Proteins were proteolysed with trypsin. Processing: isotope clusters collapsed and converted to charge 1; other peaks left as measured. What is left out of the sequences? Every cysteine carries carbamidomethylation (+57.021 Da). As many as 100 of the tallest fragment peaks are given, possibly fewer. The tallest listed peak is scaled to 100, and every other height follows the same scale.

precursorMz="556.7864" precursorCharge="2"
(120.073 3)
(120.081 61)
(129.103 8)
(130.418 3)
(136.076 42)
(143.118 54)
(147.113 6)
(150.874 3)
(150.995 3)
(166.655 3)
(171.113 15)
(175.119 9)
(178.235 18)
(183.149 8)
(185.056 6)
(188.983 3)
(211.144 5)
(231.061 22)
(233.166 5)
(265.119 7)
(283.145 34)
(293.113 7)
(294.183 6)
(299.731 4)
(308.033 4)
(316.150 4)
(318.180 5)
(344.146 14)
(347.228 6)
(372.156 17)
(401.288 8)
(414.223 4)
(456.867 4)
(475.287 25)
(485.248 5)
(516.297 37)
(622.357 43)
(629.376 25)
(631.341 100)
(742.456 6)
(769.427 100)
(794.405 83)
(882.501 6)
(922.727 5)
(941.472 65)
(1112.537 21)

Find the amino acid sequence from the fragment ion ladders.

Precursor m/z 556.7864 at 2+ works out to 1111.558 Da neutral mass.

y ladder from the C-terminus, baseline water + proton = 19.018:
y1 147.113: +128.095 = K
y3 347.228: +200.115 = a gap that may be L/I + S, or T + V (this step gives no order)
y ion 475.287: +128.059 = a gap that may be Q, or A + G (this step gives no order)
y ion 622.357: +147.070 = F
y ion 769.427: +147.070 = F
y ion 882.501: +113.074 = L/I
Delta (MH+ - last y): 230.06 = possibly D + D

Starting from a proton (1.007), the b series reads from the N-terminus:
b2 231.061: +230.054 = possibly D + D
b3 344.146: +113.085 = L/I

The steps fix (230.054 Da)LFF(128.059 Da)(200.115 Da)K, where a mass stands for residues that they leave open. Mass does not tell L from I, so L stands for either.

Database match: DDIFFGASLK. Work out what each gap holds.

230.054 Da is DD, whose residues add up to 230.054.
128.059 Da is GA, whose residues add up to 128.059.
200.115 Da is SL, whose residues add up to 200.116.
Peptide mass: 1111.555 Da (calculated).

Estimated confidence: 99%
What each peak is:
  120.08 imm(F)
  129.10 y1-H2O
  147.11 y1
  231.06 b2
  316.15 a3
  344.15 b3
  347.23 y3
  475.29 y5
  622.36 y6
  769.43 y7
  882.50 y8